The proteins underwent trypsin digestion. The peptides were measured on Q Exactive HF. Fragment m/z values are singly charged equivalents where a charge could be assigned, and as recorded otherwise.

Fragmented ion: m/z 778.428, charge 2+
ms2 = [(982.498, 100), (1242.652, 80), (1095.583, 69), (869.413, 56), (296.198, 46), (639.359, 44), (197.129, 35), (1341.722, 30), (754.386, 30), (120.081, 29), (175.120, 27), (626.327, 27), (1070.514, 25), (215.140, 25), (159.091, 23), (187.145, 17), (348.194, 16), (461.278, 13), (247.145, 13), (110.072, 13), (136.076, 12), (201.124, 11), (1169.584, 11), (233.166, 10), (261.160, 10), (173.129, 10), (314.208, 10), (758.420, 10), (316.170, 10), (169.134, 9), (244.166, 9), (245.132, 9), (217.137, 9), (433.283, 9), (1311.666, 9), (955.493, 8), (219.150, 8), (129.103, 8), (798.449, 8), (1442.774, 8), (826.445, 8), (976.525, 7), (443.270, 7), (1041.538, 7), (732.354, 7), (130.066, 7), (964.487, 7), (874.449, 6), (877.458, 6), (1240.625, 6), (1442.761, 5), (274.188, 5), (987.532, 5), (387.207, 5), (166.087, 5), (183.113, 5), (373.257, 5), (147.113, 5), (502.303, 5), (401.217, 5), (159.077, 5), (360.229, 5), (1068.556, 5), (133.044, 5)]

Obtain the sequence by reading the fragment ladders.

The precursor m/z of 778.428 at charge 2+ translates to a neutral mass of 1554.841 Da.

The y ladder begins at 19.018 (water plus a proton) and is read from the C-terminus:
y1 175.120: +156.102 = R
y2 274.188: +99.068 = V
y3 373.257: +99.069 = V
y4 502.303: +129.046 = E
y5 639.359: +137.056 = H
y6 754.386: +115.027 = D
y7 869.413: +115.027 = D
y8 982.498: +113.085 = L/I
y9 1095.583: +113.085 = L/I
y10 1242.652: +147.069 = F
y11 1341.722: +99.070 = V
y12 1442.761: +101.039 = T
Whole peptide (MH+) minus the last y ion: 113.09 = L/I

b ladder, read from the N-terminal end, beginning with a proton (1.007):
b2 215.140: +214.133 = a gap that fits L/I + T (order open)
b3 314.208: +99.068 = V
b4 461.278: +147.070 = F

So the match is ITVFLLDDHEVVR, and its mass works out to 1554.841 Da. The steps do not tell L from I, so the letters chosen there are not shown by the ladders.

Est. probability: 0.99
Assigned peaks:
- y1 +R, 175.120
- y2 +V, 274.188
- y3 +V, 373.257
- y4 +E, 502.303
- y5 +H, 639.359
- y6 +D, 754.386
- y7 +D, 869.413
- y8 +L, 982.498
- y9 +L, 1095.583
- y10 +F, 1242.652
- y11 +V, 1341.722
- y12 +T, 1442.761
- b2 +IT, 215.140
- b3 +V, 314.208
- b4 +F, 461.278
- y8-H2O, 964.487
- b2-H2O, 197.129
- b3-H2O, 296.198
- b4-H2O, 443.270
- a2, 187.145
- a4, 433.283
- internal TV-CO, 173.129
- internal TV-H2O, 183.113
- internal TV, 201.124
- internal VF-CO, 219.150
- internal FL-CO, 233.166
- internal VF, 247.145
- internal FL, 261.160
- internal TVF, 348.194
- internal VFL, 360.229
- imm(H), 110.072
- imm(F), 120.081